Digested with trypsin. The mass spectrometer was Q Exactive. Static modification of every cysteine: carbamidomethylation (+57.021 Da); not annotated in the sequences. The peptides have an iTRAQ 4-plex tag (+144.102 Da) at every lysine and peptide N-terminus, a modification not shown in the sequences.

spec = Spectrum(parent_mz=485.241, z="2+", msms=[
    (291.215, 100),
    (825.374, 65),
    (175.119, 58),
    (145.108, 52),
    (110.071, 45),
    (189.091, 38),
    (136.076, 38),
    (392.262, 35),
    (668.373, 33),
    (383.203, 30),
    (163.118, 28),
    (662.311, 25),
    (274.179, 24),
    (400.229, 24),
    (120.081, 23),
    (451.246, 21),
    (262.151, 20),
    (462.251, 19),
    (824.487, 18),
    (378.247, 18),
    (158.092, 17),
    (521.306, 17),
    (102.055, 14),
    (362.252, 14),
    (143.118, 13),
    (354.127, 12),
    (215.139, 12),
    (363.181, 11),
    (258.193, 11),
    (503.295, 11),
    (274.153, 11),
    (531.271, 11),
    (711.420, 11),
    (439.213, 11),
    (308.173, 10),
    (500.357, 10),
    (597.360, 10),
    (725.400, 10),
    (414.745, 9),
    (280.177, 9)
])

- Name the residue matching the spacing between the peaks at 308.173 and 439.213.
  The interval measures 131.040 and matches methionine (M), residue mass 131.040.

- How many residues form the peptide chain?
  Length: 7 residues.

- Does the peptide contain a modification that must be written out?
  No, there is none to report.

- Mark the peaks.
  175.119 -> y1, 145.108 -> intact tag, 136.076 -> imm(Y), 383.203 -> y4-NH3, 662.311 -> y6, 400.229 -> y4, 158.092 -> y1-NH3, 531.271 -> y5, 439.213 -> b2, 308.173 -> b1, 280.177 -> a1

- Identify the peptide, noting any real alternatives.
  YMMPGAR (confidence 98%)